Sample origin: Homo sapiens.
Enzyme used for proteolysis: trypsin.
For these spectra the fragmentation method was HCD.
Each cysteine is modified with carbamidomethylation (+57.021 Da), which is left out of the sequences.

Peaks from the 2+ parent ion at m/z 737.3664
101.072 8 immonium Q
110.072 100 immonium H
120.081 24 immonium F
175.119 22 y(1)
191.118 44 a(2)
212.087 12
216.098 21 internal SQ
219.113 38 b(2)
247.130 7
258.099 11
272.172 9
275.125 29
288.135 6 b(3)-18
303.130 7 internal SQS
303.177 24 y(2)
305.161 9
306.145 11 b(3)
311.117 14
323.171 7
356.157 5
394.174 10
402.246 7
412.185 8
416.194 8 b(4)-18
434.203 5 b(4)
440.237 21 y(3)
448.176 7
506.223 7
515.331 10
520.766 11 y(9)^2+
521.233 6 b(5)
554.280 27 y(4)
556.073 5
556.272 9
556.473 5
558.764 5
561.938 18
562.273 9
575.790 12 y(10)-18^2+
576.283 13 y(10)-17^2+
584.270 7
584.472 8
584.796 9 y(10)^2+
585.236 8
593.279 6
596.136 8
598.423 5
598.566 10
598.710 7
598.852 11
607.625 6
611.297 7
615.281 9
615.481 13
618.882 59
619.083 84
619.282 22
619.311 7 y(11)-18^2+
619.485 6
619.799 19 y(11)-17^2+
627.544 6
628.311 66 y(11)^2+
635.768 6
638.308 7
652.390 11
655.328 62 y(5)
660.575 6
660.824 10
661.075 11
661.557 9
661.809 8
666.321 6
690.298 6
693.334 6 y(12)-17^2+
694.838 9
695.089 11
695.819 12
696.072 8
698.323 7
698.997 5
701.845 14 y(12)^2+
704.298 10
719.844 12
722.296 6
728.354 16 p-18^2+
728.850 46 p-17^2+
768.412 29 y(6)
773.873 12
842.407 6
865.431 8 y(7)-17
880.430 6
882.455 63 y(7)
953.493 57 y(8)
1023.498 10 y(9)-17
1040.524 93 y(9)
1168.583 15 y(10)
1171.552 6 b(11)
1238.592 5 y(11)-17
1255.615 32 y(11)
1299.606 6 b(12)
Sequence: AFSQSANLTNHQR
Estimated probability: 99%
Calculated mass: 1472.7120 Da | Error: +4.2 ppm